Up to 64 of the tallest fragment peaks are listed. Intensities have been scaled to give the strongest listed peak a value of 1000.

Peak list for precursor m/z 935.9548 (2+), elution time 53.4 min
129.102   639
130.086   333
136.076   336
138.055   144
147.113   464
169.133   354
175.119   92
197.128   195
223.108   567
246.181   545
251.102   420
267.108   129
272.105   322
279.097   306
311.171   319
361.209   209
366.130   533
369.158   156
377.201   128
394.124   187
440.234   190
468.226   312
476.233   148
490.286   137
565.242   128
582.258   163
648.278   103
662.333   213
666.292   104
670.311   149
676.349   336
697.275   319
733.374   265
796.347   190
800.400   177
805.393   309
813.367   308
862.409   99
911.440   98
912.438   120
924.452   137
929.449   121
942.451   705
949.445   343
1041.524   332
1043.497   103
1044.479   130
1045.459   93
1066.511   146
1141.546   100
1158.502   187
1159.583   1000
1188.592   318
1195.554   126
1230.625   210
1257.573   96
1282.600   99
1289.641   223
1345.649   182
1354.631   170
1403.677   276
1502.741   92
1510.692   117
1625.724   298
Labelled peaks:
* 942.451 = y8
* 129.102 = y1-H2O
* 246.181 = y2
* 147.113 = y1
* 169.133 = internal PV-CO
* 676.349 = y6
* 130.086 = y1-NH3
* 1041.524 = y9
* 272.105 = b2
* 311.171 = internal PVN
* 1188.592 = y10
* 468.226 = b4
* 805.393 = y7
* 813.367 = b14 2+
* 1625.724 = b14
* 1403.677 = y12
* 1289.641 = y11
* 361.209 = y3
* 197.128 = internal PV
* 440.234 = a4
* 800.400 = y14 2+
* 369.158 = b3
* 476.233 = y4
* 1066.511 = b9
* 267.108 = internal HE
* 565.242 = b5-NH3
* 1195.554 = b10
* 929.449 = b8
* 1510.692 = b13
* 666.292 = b6-NH3
* 911.440 = b8-H2O
* 1502.741 = y13
Matches: {"C(+39.99)KPVNTFVHESLDDVK": "medium"}

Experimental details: The material is from Ovis aries. Sample conditions: strain: hair sheep. Cleavage enzyme: trypsin. Note that the instrument was Q Exactive Plus.